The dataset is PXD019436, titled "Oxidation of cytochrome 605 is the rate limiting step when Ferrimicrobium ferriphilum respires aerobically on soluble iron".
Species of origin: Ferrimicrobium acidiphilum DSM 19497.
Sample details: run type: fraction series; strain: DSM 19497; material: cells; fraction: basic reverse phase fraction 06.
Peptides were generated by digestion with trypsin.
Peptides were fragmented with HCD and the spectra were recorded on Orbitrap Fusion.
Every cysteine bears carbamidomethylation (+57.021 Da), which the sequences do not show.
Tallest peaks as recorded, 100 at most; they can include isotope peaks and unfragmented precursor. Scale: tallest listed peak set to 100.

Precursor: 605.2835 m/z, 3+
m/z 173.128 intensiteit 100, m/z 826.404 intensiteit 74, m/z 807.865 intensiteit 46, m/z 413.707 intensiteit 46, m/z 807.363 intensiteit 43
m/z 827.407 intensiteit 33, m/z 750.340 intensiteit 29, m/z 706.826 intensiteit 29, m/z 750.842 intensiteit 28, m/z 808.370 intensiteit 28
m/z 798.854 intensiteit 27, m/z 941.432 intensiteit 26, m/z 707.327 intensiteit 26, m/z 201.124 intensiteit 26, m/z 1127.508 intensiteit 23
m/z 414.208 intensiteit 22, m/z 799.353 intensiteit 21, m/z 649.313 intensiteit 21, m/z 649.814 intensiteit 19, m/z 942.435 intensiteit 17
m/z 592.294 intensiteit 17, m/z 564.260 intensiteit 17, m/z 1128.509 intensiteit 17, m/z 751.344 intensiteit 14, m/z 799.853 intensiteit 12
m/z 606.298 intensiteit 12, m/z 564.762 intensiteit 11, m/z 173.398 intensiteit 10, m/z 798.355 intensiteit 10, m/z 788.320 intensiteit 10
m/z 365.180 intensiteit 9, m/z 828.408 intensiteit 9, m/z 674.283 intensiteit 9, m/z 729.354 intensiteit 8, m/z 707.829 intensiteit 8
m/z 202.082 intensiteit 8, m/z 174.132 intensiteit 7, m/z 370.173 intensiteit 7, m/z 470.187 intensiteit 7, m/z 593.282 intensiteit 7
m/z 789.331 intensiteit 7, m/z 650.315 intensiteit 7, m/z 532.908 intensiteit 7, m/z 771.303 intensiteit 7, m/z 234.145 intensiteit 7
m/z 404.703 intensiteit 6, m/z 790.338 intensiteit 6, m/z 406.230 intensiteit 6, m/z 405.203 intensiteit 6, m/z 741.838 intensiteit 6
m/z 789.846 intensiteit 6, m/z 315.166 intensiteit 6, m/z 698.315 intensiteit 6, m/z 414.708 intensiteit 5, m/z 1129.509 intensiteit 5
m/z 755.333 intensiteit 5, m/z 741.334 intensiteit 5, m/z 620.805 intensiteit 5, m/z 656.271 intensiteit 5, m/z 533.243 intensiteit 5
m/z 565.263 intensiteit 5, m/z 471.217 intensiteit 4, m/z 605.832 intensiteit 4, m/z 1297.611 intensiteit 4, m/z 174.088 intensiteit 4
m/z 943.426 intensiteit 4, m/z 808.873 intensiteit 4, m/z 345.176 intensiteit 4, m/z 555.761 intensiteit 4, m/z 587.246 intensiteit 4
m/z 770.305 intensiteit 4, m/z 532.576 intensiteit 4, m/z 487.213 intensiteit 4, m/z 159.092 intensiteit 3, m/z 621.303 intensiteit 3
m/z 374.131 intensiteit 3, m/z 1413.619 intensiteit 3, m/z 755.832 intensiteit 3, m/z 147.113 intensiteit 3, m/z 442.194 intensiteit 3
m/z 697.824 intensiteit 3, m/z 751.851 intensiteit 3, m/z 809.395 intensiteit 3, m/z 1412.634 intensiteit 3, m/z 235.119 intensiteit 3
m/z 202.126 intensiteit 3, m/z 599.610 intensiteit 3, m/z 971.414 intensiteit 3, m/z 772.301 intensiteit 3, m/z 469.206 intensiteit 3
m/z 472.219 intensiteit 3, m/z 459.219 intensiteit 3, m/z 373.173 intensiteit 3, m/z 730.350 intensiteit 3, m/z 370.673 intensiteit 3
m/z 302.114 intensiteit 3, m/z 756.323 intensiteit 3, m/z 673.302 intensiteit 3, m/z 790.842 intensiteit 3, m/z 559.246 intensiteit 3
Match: SLNSN[Deamidated]GLWDPHGQ[Deamidated]TASK 0.99
Formula: C77H116N22O29; Calculated mass: 1812.8279 Da; Precursor error: +0.4 ppm; Matched intensity: 85%; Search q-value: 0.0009; Protein: Cytochrome aa3 subunit 3 (FEAC_24980, A0A0D8FRA8)
Fragment assignments: 147.113 -> y1, 234.145 -> y2, 406.230 -> y4, 592.294 -> y6, 729.354 -> y7, 365.180 -> y7²⁺, 826.404 -> y8, 413.707 -> y8²⁺, 941.432 -> y9, 471.217 -> y9²⁺, 1127.508 -> y10, 564.260 -> y10²⁺, 620.805 -> y11²⁺, 1297.611 -> y12, 649.313 -> y12²⁺, 1412.634 -> y13, 706.826 -> y13²⁺, 750.340 -> y14²⁺, 807.363 -> y15²⁺, 201.124 -> b2, 315.166 -> b3, 755.333 -> b14²⁺, 404.703 -> y8-H2O²⁺, 697.824 -> y13-H2O²⁺, 698.315 -> y13-NH3²⁺, 741.334 -> y14-H2O²⁺, 798.355 -> y15-H2O²⁺, 798.854 -> y15-NH3²⁺, 971.414 -> b9-NH3, 173.128 -> a2, 599.610 -> precursor-NH3³⁺, 174.088 -> int(NS-CO), 202.082 -> int(NS), 235.119 -> int(PH), 302.114 -> int(WD), 373.173 -> int(SN[Deamidated]GL), 374.131 -> int(NSN[Deamidated]G), 472.219 -> int(N[Deamidated]GLW), 159.092 -> immonium W, 174.132 -> a2 M+1, 202.126 -> b2 M+1, 405.203 -> y8-H2O²⁺ M+1, 414.208 -> y8²⁺ M+1, 414.708 -> y8²⁺ M+2, 564.762 -> y10²⁺ M+1, 565.263 -> y10²⁺ M+2, 621.303 -> y11²⁺ M+1, 649.814 -> y12²⁺ M+1, 650.315 -> y12²⁺ M+2, 707.327 -> y13²⁺ M+1, 707.829 -> y13²⁺ M+2, 741.838 -> y14-H2O²⁺ M+1, 750.842 -> y14²⁺ M+1, 751.344 -> y14²⁺ M+2, 751.851 -> y14²⁺ M+3, 755.832 -> b14²⁺ M+1, 799.353 -> y15-NH3²⁺ M+1, 799.853 -> y15-NH3²⁺ M+2, 807.865 -> y15²⁺ M+1, 808.370 -> y15²⁺ M+2, 808.873 -> y15²⁺ M+3, 827.407 -> y8 M+1, 828.408 -> y8 M+2, 942.435 -> y9 M+1, 1128.509 -> y10 M+1, 1129.509 -> y10 M+2